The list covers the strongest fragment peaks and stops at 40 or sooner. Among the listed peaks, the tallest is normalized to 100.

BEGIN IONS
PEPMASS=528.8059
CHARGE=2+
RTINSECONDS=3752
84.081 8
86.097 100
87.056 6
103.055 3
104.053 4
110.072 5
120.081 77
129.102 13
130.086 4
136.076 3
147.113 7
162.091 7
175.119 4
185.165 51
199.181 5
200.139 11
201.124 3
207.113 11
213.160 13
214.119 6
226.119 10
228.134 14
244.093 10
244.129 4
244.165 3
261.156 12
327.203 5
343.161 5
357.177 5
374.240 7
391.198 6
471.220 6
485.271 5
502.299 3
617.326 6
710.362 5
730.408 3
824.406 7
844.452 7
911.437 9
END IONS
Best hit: IVNLDQLNK
Reliability: 0.99
Modifications: none; Explained intensity: 65%; Bond coverage: 7 of 8; Neutral mass: 1055.597 Da; Order taken from the database: I1-V2
Assignments:
84.081	imm K-17
86.097	imm L/I
87.056	imm N
129.102	y1-18
130.086	y1-17
147.113	y1
185.165	a2
200.139	int(NL-28)
213.160	b2
214.119	int(VN)
228.134	int(NL)
244.093	int(DQ)
244.129	y2-17
261.156	y2
327.203	b3
343.161	int(NLD)
357.177	int(LDQ)
374.240	y3
471.220	int(NLDQ)
485.271	y4-17
502.299	y4
617.326	y5
730.408	y6
844.452	y7

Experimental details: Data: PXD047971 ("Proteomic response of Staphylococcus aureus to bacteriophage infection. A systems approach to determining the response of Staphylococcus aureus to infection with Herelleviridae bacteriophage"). The analysed material came from Staphylococcus aureus. Enzyme used for proteolysis: trypsin. MS/MS acquired on Q Exactive HF.